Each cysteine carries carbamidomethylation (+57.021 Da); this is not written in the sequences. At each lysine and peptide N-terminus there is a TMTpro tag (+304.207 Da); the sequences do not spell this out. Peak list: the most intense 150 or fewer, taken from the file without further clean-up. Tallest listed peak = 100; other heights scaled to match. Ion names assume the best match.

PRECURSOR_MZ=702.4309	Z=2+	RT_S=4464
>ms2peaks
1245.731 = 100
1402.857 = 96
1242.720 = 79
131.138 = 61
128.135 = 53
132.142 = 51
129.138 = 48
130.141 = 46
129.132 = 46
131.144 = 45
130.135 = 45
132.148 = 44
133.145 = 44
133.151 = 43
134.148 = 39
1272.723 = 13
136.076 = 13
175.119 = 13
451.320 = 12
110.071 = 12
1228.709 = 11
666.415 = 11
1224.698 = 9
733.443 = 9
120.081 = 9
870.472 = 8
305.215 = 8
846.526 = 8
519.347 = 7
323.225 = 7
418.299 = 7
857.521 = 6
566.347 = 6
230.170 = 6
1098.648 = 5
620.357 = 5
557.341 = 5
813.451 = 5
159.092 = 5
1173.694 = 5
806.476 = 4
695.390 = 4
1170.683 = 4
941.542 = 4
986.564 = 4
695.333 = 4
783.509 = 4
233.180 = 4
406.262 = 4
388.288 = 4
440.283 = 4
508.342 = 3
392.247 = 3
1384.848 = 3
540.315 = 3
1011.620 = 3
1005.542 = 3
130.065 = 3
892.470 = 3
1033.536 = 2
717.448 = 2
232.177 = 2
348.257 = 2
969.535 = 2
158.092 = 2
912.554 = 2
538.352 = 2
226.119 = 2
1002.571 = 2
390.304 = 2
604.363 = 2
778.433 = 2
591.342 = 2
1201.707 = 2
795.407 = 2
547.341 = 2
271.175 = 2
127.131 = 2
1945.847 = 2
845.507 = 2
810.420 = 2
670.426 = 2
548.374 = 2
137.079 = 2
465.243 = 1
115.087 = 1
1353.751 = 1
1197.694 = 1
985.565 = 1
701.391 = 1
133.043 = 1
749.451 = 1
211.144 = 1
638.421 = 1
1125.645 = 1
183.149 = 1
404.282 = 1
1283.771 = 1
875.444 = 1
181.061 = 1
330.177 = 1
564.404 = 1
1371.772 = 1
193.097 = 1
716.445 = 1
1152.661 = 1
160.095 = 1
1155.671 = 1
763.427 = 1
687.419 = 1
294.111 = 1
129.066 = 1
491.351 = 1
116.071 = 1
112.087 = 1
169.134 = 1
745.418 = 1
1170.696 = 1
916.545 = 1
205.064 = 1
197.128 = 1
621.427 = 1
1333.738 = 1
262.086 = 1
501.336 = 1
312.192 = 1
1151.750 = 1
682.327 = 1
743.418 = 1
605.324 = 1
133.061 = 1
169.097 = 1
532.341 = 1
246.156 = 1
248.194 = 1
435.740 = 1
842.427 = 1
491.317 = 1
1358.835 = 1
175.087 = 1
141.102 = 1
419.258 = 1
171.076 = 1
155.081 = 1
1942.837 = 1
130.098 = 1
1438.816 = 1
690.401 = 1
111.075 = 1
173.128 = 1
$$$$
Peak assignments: 131.138: reporter | 128.135: reporter | 132.142: reporter | 129.138: reporter | 130.141: reporter | 129.132: reporter | 131.144: reporter | 130.135: reporter | 132.148: reporter | 133.145: reporter | 133.151: reporter | 134.148: reporter | 175.119: y1+ | 305.215: tag ion | 519.347: a2+ | 418.299: b1+ | 857.521: y8+ | 1098.648: b8-H2O+ | 986.564: y9+ | 717.448: b4+ | 969.535: y9-NH3+ | 158.092: y1-NH3+ | 390.304: a1+ | 604.363: b3+ | 547.341: b2+ | 271.175: y2-NH3+ | 127.131: reporter | 845.507: b5+ | 985.565: b7-H2O+ | 687.419: y6+ | 112.087: Imm-R-NH3 | 916.545: b6+
Assignment: LEGIQASILR
Match confidence: fairly high
Modified residues: only the fixed ones
Molecular formula: C56[13C]7H111N15[15N]2O18
Bonds covered: 7 of 9
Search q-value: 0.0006
Protein match: Fibrinogen C domain containing 1 (Fibcd1, D4ADA1)
Location: 108-117

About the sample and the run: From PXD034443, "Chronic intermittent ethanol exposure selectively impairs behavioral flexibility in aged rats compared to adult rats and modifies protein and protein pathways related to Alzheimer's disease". The specimen is from Rattus norvegicus. Conditions of this sample: material: hippocampus; time: aged (70 weeks old at start); tmt mix: ethanol gavage and water gavage rats; fraction: 9. Peptides were generated by digestion with trypsin. The experiment used Q Exactive HF as its mass spectrometer.